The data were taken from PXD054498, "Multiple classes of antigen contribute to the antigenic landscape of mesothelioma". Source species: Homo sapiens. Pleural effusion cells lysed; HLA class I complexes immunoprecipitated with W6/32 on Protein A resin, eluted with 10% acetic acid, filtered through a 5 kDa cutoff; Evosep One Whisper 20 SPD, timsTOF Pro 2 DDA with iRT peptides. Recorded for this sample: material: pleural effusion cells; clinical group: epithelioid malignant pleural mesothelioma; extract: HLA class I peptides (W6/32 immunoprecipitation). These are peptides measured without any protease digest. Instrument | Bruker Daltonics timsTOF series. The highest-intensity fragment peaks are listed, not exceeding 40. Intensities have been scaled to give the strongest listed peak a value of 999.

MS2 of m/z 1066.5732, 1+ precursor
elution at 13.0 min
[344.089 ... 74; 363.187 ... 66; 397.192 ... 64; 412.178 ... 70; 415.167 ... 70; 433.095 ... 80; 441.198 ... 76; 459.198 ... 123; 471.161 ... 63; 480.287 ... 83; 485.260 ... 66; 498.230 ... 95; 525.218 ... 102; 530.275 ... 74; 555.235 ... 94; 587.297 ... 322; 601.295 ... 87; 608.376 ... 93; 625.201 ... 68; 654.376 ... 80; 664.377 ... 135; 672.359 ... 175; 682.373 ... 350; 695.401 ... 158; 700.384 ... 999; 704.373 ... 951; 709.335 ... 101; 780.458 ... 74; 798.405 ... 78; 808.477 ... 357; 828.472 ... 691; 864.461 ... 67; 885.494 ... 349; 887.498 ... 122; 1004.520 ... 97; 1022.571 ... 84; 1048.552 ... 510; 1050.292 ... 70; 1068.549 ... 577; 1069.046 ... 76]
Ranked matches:
1. EEISKLKGY [99%]
Elemental formula: C48H79N11O16 | Theoretical neutral mass: 1065.5706 Da | Cleavages seen: 7 of 8 | Protein match: Zinc finger E-box-binding homeobox 2 (ZEB2, O60315) | Position in protein: 481-489 | Protein's organism: Homo sapiens | Observed mass: 1065.566 Da | Order not shown by the fragments: none
Fragment ions: 441.20 b4-H2O; 459.20 b4; 480.29 y4; 587.30 b5; 608.38 y5; 682.37 b6-H2O; 695.40 y6; 700.38 b6; 808.48 y7; 828.47 b7; 885.49 b8; 1048.55 prec-H2O